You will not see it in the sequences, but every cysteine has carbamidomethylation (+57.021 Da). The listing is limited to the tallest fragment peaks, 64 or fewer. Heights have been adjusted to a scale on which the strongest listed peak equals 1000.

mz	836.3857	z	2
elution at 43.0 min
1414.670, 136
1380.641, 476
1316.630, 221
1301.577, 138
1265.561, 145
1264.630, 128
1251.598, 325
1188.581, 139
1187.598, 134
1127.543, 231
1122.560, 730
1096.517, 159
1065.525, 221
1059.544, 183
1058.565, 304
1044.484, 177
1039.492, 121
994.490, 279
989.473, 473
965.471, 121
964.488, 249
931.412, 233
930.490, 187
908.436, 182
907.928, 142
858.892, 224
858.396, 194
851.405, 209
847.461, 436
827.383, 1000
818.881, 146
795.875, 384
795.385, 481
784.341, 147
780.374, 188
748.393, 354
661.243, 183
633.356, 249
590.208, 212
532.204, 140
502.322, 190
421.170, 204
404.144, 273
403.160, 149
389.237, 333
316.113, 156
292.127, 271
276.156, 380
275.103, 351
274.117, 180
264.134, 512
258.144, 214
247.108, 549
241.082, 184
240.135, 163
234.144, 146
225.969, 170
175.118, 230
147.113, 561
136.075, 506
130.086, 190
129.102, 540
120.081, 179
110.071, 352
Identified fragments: y1 = 147.113; y2 = 276.156; y3 = 389.237; y4 = 502.322; y5 = 633.356; y6 = 748.393; y7 = 847.461; y8 = 994.490; y9 = 1065.525; y10 = 1122.560; y11 = 1251.598; y12 = 1380.641; b2 = 292.127; b3 = 421.170; y1-H2O = 129.102; y1-NH3 = 130.086; y2-H2O = 258.144; y8-CH4SO = 930.490; y11-CH4SO = 1187.598; y12-CH4SO = 1316.630; b2-H2O = 274.117; b2-NH3 = 275.103; b3-H2O = 403.160; b3-NH3 = 404.144; b4-H2O = 532.204; b5-NH3 = 590.208; b6-NH3 = 661.243; a2 = 264.134; parent-H2O(2+) = 827.383; internal EEG = 316.113; immonium Y = 136.075
Possible sequences:
- QYEEGAM[Oxidation]VDMLLEK (99%)
Mods: oxidation on M7; Molecular formula: C71H114N16O26S2; Calculated mass: 1670.7532 Da; Mass error: +2.2 ppm; Explained intensity: 58%; Backbone bonds with an ion: 12 of 13; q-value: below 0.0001; Source protein: Flotillin (flot1b, A0A8D3CFD5); Residues: 344-357; Taxon: Scophthalmus maximus

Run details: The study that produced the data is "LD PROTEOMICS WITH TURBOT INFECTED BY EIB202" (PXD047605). The sample is from Scophthalmus maximus. The sample: material: liver lipid droplets; time: 48 hours post-injection; treatment: PBS injection (control). For digestion, trypsin was used. MS instrument: Q Exactive HF | fragmentation: HCD.